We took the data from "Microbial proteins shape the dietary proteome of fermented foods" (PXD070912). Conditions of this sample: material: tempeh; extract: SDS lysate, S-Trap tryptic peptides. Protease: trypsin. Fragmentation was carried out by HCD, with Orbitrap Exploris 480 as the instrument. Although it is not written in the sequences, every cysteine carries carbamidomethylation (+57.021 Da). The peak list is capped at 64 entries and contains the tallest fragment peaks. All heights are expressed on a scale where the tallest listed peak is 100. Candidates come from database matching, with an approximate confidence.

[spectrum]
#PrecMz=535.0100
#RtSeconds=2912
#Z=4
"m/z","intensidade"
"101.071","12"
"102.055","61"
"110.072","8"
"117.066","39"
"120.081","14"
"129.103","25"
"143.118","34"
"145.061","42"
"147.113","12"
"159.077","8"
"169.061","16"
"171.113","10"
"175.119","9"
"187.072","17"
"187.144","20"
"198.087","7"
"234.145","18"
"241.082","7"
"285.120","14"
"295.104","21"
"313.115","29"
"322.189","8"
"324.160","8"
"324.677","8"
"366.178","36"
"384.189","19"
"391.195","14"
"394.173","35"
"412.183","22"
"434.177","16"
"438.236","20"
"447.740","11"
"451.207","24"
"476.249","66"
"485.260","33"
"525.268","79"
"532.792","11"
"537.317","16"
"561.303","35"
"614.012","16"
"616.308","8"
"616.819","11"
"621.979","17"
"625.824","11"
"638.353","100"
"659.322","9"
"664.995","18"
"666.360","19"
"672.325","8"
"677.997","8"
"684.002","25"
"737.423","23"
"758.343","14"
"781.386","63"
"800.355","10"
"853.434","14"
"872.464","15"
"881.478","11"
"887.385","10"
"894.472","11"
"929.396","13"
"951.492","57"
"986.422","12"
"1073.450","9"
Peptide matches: {"SGEERAQEEGIGIDESKFR": "high, 99%"}
Formula: C88H141N27O35 | Mass error: +1.2 ppm | Cleavages seen: 14 of 18 | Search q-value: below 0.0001
Interpreted peaks: [(101.071, "immonium Q"), (102.055, "immonium E"), (117.066, "a2"), (120.081, "immonium F"), (145.061, "b2"), (175.119, "y1"), (322.189, "y2"), (324.677, "y5-18^2"), (391.195, "y6^2"), (447.740, "y7^2"), (476.249, "y8^2"), (532.792, "y9^2"), (537.317, "y4"), (561.303, "y10^2"), (616.819, "y11-18^2"), (621.979, "y16^3"), (625.824, "y11^2"), (664.995, "y17^3"), (666.360, "y5"), (684.002, "y18^3"), (758.343, "b7"), (781.386, "y6"), (887.385, "b8"), (894.472, "y7"), (951.492, "y8"), (1073.450, "b10")]